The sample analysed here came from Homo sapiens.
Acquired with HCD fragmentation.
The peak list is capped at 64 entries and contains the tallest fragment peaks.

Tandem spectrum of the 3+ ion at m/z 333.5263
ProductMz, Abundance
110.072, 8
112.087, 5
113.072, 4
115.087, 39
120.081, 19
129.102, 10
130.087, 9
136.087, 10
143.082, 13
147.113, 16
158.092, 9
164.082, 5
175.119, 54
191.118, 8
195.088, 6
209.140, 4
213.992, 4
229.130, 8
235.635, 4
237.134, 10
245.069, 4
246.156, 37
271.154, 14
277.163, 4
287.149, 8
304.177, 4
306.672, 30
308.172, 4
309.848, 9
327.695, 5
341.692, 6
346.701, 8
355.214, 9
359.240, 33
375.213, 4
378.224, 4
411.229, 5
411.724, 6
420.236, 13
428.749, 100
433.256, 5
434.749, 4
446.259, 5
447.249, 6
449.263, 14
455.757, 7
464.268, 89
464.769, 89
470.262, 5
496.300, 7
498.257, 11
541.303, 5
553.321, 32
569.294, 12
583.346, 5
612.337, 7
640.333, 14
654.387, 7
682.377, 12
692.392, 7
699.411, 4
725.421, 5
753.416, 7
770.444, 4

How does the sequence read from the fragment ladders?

Precursor at m/z 333.5263 and 3+, hence neutral mass 997.557 Da.

y ladder, read from the C-terminal end, beginning with water plus a proton (19.018):
y1 175.119: +156.101 = R
y2 246.156: +71.037 = A
y3 359.240: +113.084 = L/I
y4 496.300: +137.060 = H
y5 553.321: +57.021 = G
Subtract the last y ion from the whole peptide (MH+): 445.24 = unidentified residues

b series, N-terminal end first, starting from the mass of a proton (1.007):
b2 143.082: +142.075 = perhaps A + A
b? 640.333: +497.251 = unidentified residues
b? 753.416: +113.083 = L/I
MH+ minus water minus the last b ion: 227.14 = a gap that could be A + R, or L/I + N, or Q + V

The complement of y 553.321 lies 303.17 from b 143.082: a gap that could be F + R

Together the steps give [142.075 Da][303.17 Da]GHLAR, with each open stretch written as its mass. Mass does not tell L from I, so L stands for either.

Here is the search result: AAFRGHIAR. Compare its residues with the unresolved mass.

AA accounts for the 142.075 gap (calc. 142.074).
FR accounts for the 303.17 gap (calc. 303.170).
Total: 997.557 Da calculated, 997.557 Da from the precursor.

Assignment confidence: 99%
Annotation:
| m/z | ion |
|---|---|
| 428.75 | y7^2+ |
| 464.27 | y8^2+ |
| 464.77 | y8^2+ isotope |
| 175.12 | y1 |
| 115.09 | a2 |
| 246.16 | y2 |
| 359.24 | y3 |
| 553.32 | y5 |
| 120.08 | imm(F) |
| 640.33 | b6 |
| 420.24 | y7-17^2+ |
| 143.08 | b2 |
| 498.26 | FRGH internal |
| 355.21 | y6^2+ |
| 309.85 | y8^3+ |
| 158.09 | y1-17 |
| 346.70 | y6-17^2+ |
| 229.13 | y2-17 |
| 110.07 | imm(H) |
| 496.30 | y4 |
| 455.76 | y8-17^2+ |
| 612.34 | a6 |
| 692.39 | y6-17 |
| 753.42 | b7 |
| 195.09 | GH internal |
| 725.42 | a7 |
| 112.09 | imm(R-17) |
| 375.21 | AFR internal |
| 308.17 | GHI internal |
| 277.16 | y5^2+ |
| 304.18 | FR internal |